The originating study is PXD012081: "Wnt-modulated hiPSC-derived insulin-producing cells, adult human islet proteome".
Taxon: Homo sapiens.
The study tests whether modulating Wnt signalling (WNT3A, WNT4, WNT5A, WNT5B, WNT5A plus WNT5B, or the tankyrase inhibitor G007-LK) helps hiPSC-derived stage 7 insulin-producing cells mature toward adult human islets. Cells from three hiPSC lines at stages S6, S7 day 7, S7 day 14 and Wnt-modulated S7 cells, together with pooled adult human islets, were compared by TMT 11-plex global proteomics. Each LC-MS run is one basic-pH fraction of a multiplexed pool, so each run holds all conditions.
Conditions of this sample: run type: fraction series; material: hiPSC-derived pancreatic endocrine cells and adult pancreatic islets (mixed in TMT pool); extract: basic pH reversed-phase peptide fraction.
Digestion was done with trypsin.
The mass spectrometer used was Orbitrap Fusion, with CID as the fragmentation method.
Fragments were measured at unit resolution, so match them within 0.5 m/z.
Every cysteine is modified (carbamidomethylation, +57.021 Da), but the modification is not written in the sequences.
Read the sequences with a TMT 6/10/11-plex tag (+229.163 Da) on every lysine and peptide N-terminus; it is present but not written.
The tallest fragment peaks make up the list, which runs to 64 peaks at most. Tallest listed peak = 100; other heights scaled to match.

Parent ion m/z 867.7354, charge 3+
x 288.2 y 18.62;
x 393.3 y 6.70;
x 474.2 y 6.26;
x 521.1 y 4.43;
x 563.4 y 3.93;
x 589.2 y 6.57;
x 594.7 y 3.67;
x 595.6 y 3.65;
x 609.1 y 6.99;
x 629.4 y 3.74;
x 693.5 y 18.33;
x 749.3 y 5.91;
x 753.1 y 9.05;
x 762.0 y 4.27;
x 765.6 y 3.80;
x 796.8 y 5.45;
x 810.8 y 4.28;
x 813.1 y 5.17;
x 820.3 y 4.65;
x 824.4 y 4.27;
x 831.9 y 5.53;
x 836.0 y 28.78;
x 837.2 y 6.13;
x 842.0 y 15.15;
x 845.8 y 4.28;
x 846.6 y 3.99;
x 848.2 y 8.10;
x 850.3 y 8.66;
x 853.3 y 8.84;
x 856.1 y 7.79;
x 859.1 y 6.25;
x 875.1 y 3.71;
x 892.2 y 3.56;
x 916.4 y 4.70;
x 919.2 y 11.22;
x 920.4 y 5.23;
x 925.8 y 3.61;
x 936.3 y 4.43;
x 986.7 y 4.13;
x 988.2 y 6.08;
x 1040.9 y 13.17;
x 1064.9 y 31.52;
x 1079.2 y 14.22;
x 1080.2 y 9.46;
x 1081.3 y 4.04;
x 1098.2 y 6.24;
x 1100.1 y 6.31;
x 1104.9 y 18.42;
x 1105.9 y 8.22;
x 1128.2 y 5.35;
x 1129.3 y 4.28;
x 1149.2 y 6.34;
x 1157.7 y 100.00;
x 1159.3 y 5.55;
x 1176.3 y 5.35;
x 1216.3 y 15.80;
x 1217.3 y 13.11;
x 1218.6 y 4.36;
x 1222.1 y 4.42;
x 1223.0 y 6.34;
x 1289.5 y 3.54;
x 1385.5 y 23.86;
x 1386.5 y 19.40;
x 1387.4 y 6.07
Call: YPVCVACHPCFQTYDADLR (0.99)
Modifications: only the fixed ones; Elemental formula: C111[13C]4H170N29[15N]O33S3; Monoisotopic mass: 2600.1813 Da; Precursor mass error: +1.2 ppm; Share of listed intensity explained: 61%; Bonds covered: 11 of 18; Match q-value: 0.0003; From protein: Laminin subunit beta-3 (LAMB3, Q13751); Location: 575-593; Taxon: Homo sapiens; Precursor neutral mass: 2600.184 Da; Order taken from the database: P2-C4, P9-F11, T13-D15, L18-R19
Fragment annotation:
x 288.2 y 18.62 annotation y2;
x 393.3 y 6.70 annotation b1;
x 474.2 y 6.26 annotation y4;
x 521.1 y 4.43 annotation unassigned;
x 563.4 y 3.93 annotation unassigned;
x 589.2 y 6.57 annotation unassigned;
x 594.7 y 3.67 annotation unassigned;
x 595.6 y 3.65 annotation unassigned;
x 609.1 y 6.99 annotation unassigned;
x 629.4 y 3.74 annotation unassigned;
x 693.5 y 18.33 annotation y11++;
x 749.3 y 5.91 annotation b4;
x 753.1 y 9.05 annotation y12-H2O++ or y12-NH3++;
x 762.0 y 4.27 annotation unassigned;
x 765.6 y 3.80 annotation unassigned;
x 796.8 y 5.45 annotation unassigned;
x 810.8 y 4.28 annotation b11++;
x 813.1 y 5.17 annotation unassigned;
x 820.3 y 4.65 annotation unassigned;
x 824.4 y 4.27 annotation unassigned;
x 831.9 y 5.53 annotation unassigned;
x 836.0 y 28.78 annotation unassigned;
x 837.2 y 6.13 annotation unassigned;
x 842.0 y 15.15 annotation y13++;
x 845.8 y 4.28 annotation unassigned;
x 846.6 y 3.99 annotation unassigned;
x 848.2 y 8.10 annotation b5;
x 850.3 y 8.66 annotation unassigned;
x 853.3 y 8.84 annotation y7;
x 856.1 y 7.79 annotation unassigned;
x 859.1 y 6.25 annotation unassigned;
x 875.1 y 3.71 annotation b12++;
x 892.2 y 3.56 annotation unassigned;
x 916.4 y 4.70 annotation unassigned;
x 919.2 y 11.22 annotation b6;
x 920.4 y 5.23 annotation b6 iso1;
x 925.8 y 3.61 annotation unassigned;
x 936.3 y 4.43 annotation unassigned;
x 986.7 y 4.13 annotation unassigned;
x 988.2 y 6.08 annotation unassigned;
x 1040.9 y 13.17 annotation unassigned;
x 1064.9 y 31.52 annotation b15++;
x 1079.2 y 14.22 annotation b7;
x 1080.2 y 9.46 annotation b7 iso1;
x 1081.3 y 4.04 annotation unassigned;
x 1098.2 y 6.24 annotation unassigned;
x 1100.1 y 6.31 annotation b16++;
x 1104.9 y 18.42 annotation y18++;
x 1105.9 y 8.22 annotation unassigned;
x 1128.2 y 5.35 annotation unassigned;
x 1129.3 y 4.28 annotation unassigned;
x 1149.2 y 6.34 annotation unassigned;
x 1157.7 y 100.00 annotation b17++;
x 1159.3 y 5.55 annotation unassigned;
x 1176.3 y 5.35 annotation unassigned;
x 1216.3 y 15.80 annotation b8;
x 1217.3 y 13.11 annotation b8 iso1;
x 1218.6 y 4.36 annotation unassigned;
x 1222.1 y 4.42 annotation unassigned;
x 1223.0 y 6.34 annotation unassigned;
x 1289.5 y 3.54 annotation unassigned;
x 1385.5 y 23.86 annotation y11;
x 1386.5 y 19.40 annotation y11 iso1;
x 1387.4 y 6.07 annotation unassigned